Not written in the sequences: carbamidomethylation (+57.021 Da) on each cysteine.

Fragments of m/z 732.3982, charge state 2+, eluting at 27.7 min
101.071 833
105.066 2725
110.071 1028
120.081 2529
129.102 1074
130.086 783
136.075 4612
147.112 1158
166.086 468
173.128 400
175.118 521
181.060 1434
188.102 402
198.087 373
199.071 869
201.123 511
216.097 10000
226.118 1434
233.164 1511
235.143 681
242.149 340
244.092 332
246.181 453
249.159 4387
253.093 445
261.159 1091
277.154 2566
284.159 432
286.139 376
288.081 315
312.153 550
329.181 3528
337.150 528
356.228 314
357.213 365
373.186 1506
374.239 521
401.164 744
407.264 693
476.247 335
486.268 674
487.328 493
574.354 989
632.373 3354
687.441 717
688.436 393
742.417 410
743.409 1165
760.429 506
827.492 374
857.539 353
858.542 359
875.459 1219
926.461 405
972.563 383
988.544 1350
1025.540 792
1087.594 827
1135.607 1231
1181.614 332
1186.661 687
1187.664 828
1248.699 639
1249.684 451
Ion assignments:
101.071: imm Q
120.081: imm F
129.102: y1-18
130.086: y1-17
147.112: y1
188.102: a2
198.087: b2-18
199.071: b2-17
216.097: b2
226.118: int(QP)
233.164: int(LF-28)
242.149: int(QL)
244.092: int(DQ)
261.159: int(LF)
312.153: b3-17
329.181: b3
373.186: int(PQF)
407.264: y3
476.247: b4
486.268: int(PQFL)
632.373: y5
743.409: y6-17
760.429: y6
875.459: y7
988.544: y8
1135.607: y9
1248.699: y10
Best candidate: SQLFIDQPQFLK 0.99
Molecular formula: C69H106N16O19
Calculated mass: 1462.7820 Da
Error: -0.1 ppm
Intensity explained: 55%
From protein: Teneurin-3 (TENM3, Q9P273)
Taxon: Homo sapiens
Precursor neutral mass: 1462.782 Da
Residues the ladder does not order: S1-Q2, P8-Q9, F10-L11

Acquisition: Sample: Homo sapiens. The sample: run type: fraction series; strain: 143B osteosarcoma-derived cybrid; genotype: lacking mitochondrial MT-CO2 (Cox2); extract: blue-native gel slice, in-gel tryptic digest; fraction: 36. Proteins were proteolysed with trypsin. The instrument was Q Exactive, and the fragmentation method was HCD.